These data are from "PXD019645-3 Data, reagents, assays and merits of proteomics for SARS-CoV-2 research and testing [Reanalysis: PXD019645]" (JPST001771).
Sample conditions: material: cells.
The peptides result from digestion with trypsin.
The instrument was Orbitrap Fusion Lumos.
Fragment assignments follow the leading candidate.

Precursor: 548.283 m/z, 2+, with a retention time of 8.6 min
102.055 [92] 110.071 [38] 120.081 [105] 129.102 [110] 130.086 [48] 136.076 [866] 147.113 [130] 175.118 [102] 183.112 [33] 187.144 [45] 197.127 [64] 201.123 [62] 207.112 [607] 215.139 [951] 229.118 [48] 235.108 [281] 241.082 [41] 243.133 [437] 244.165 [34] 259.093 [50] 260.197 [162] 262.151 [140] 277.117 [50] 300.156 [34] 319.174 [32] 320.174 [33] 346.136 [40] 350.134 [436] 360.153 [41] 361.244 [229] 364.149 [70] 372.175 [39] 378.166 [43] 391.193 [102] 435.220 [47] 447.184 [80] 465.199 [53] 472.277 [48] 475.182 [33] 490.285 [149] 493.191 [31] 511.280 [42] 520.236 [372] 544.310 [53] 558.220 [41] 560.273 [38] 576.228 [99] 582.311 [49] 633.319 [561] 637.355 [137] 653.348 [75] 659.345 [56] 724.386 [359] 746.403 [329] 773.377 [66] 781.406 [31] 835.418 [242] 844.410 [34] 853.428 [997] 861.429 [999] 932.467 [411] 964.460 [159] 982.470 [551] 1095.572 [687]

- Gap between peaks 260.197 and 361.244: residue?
  The difference is 101.047, which corresponds to threonine (T), residue mass 101.048.

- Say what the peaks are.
  y1 +K 147.113
y2 +L 260.197
y3 +T 361.244
y4 +E 490.285
y5 +F 637.355
y6 +S 724.386
y7 +E 853.428
y8 +E 982.470
b2 +LE 243.133
b3 +E 372.175
y1-H2O 129.102
y1-NH3 130.086
y4-H2O 472.277
y7-H2O 835.418
y8-H2O 964.460
a2 215.139
int. ESF-H2O 346.136
int. FET-H2O 360.153
int. ESF 364.149
int. FET 378.166
int. SFET 465.199
int. EESF 493.191
imm E 102.055
imm F 120.081

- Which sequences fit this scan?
  LEESFETLK (prob. 99%)

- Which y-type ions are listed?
  y1, y2, y3, y4, y5, y6, y7 and y8.